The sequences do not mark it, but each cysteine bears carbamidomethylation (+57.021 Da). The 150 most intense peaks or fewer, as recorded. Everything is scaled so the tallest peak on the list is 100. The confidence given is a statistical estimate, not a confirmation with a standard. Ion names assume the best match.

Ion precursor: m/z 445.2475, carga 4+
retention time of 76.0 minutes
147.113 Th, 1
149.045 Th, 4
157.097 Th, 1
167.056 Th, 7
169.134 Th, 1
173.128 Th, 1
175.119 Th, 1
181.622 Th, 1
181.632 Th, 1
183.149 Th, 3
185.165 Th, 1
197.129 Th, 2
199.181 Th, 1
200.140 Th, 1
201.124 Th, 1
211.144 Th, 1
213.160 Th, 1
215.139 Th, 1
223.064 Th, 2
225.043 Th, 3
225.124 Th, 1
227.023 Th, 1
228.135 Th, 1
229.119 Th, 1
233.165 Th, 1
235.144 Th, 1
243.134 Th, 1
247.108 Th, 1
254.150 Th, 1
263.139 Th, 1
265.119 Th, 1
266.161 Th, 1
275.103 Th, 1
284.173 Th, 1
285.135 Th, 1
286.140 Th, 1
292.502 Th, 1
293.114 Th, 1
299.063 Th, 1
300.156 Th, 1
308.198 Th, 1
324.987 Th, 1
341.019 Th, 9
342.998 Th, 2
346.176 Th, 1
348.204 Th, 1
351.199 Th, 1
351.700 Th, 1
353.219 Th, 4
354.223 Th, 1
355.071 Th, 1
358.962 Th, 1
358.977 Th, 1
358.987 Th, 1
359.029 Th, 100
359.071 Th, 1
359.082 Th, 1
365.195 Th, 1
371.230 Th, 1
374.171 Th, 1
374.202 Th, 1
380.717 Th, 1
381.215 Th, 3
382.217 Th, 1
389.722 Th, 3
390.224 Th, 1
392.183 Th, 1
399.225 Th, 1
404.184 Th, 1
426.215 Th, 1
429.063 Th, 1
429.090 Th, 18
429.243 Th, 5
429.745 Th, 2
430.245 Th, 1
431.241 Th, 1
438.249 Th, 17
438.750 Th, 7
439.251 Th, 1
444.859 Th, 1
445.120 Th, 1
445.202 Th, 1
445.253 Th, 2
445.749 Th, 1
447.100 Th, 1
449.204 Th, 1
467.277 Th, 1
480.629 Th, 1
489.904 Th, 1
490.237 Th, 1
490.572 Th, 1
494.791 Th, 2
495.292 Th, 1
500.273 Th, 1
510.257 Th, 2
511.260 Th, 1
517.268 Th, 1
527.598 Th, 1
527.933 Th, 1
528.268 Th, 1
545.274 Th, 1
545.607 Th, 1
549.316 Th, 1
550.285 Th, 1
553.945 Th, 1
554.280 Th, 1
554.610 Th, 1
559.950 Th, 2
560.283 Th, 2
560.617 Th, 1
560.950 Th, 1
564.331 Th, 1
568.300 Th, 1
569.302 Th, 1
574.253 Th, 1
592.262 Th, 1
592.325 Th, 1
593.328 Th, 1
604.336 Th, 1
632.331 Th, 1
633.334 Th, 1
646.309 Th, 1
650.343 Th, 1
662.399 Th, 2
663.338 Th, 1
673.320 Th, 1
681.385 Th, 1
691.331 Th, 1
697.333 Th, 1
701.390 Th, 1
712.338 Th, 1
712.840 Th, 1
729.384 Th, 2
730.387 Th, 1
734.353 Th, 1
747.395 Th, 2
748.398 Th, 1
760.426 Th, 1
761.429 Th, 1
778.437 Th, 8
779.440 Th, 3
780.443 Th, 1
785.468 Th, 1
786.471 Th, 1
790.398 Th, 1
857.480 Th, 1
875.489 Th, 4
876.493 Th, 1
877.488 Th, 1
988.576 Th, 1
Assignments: 147.113 [y1 +K], 284.173 [y2 +H], 431.241 [y3 +F], 568.300 [y4 +H], 681.385 [y5 +L], 778.437 [y6 +P], 389.722 [y6^2+], 875.489 [y7 +P], 438.249 [y7^2+], 292.502 [y7^3+], 988.576 [y8 +L], 494.791 [y8^2+], 243.134 [b2 +EL], 300.156 [b3 +G], 399.225 [b4 +V], 528.268 [b5 +E], 691.331 [b6 +Y], 790.398 [b7 +V], 266.161 [y2-18], 550.285 [y4-18], 225.124 [b2-18], 381.215 [b4-18], 510.257 [b5-18], 673.320 [b6-18], 215.139 [a2], 371.230 [a4], 500.273 [a5], 663.338 [a6], 593.328 [prec^3+], 286.140 [internal GVE], 308.198 [internal LPP], 348.204 [internal PLH], 374.171 [internal VEY-18], 392.183 [internal VEY], 445.253 [internal PPLH], 449.204 [internal GVEY], 592.325 [internal PPLHF], 632.331 [internal PLHFH], 729.384 [internal PPLHFH], 382.217 [b4-18 13C], 390.224 [y6^2+ 13C], 438.750 [y7^2+ 13C], 439.251 [y7^2+ 13C2], 495.292 [y8^2+ 13C], 511.260 [b5-18 13C], 569.302 [y4 13C], 633.334 [internal PLHFH 13C], 730.387 [internal PPLHFH 13C], 779.440 [y6 13C], 780.443 [y6 13C2], 876.493 [y7 13C], 877.488 [y7 13C2]
ID: ELGVEYVLPPLHFHK - 99%
Mods: none | Formula: C86H128N20O21 | Calculated monoisotopic mass: 1776.9563 Da | Explained intensity: 28% | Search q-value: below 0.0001 | Precursor neutral mass: 1776.961 Da

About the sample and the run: The sample is from Cricetulus griseus. Sample details: strain: CHO-K1GS (non-antibody producing); material: cell pellet; medium: CD FortiCHO with 4 mM L-glutamine; treatment: cycloheximide before harvest; dose: 100 µg/ml for 5 min; time: 96 h (exponential phase). Proteolytic enzyme: trypsin. Instrument: Orbitrap Eclipse, HCD.